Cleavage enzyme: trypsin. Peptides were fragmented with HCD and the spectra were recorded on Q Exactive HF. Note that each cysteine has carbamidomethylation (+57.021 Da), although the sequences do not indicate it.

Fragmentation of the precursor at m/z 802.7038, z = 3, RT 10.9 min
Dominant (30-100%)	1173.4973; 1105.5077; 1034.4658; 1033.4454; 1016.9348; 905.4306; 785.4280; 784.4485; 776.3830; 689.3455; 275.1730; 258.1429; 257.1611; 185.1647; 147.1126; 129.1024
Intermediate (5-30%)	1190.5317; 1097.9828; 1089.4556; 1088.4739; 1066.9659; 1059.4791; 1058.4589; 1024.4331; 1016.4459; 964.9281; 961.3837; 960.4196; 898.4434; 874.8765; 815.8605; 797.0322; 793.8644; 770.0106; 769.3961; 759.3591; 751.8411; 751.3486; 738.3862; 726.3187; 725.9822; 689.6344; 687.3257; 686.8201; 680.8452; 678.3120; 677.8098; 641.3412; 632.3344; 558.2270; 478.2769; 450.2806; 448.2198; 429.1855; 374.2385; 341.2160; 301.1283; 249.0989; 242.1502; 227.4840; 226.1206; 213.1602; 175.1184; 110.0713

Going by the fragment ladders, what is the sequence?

The precursor appears at m/z 802.7038 with charge 3+; its neutral mass is 2405.090 Da.

y ladder from the C-terminus, baseline water + proton = 19.018:
y1 147.1126: +128.0948 = K
y2 275.1730: +128.0604 = Q
y3 374.2385: +99.0655 = V
y? 632.3344: +258.0959 = perhaps E + E
y? 689.3455: +57.0111 = G
y? 776.3830: +87.0375 = S
y? 905.4306: +129.0476 = E
y? 1034.4658: +129.0352 = E
y? 1105.5077: +71.0419 = A
What is left from the last y ion to MH+: 1300.59 = an unread stretch

The b series goes from the N-terminus, and its starting value is a proton (1.007):
b2 213.1602: +212.1529 = a gap (could be L/I + V, in either order)
b3 341.2160: +128.0558 = Q
b4 478.2769: +137.0609 = H
b5 641.3412: +163.0643 = Y
b6 769.3961: +128.0549 = Q
b7 898.4434: +129.0473 = E
b8 1058.4589: +160.0155 = C(+57.02)
b9 1173.4973: +115.0384 = D

b 1173.4973 plus y 1105.5077 differs from the neutral mass plus two protons by 128.10 = K

From these steps alone: <212.1529>QHYQECDKAEESG<258.0959>VQK.

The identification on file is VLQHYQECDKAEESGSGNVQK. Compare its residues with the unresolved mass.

Gap 212.1529 -> VL (212.152)
Gap 258.0959 -> SGN (258.096)
Peptide mass: 2405.092 Da (calculated).

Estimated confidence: very high
Fragment ions: y1 (147.1126), y2 (275.1730), y3 (374.2385), y6 (632.3344), y7 (689.3455), y8 (776.3830), y9 (905.4306), y10 (1034.4658), y11 (1105.5077), y17^2+ (964.9281), y18^2+ (1033.4454), b2 (213.1602), b3 (341.2160), b4 (478.2769), b5 (641.3412), b6 (769.3961), b7 (898.4434), b8 (1058.4589), b9 (1173.4973), b11^2+ (686.8201), b12^2+ (751.3486), b13^2+ (815.8605), b18^2+ (1016.9348), y1-18 (129.1024), y2-18 (257.1611), y2-17 (258.1429), y8-17 (759.3591), y10-18 (1016.4459), y11-17 (1088.4739), y16-17^2+ (874.8765), y18-18^2+ (1024.4331), b11-18^2+ (677.8098), b11-17^2+ (678.3120), a2 (185.1647), a4 (450.2806), precursor-17^3+ (797.0322), LQ internal (242.1502), HY internal (301.1283), QHY internal (429.1855), HYQE internal (558.2270), imm H (110.0713), b11^2+ isotope (687.3257)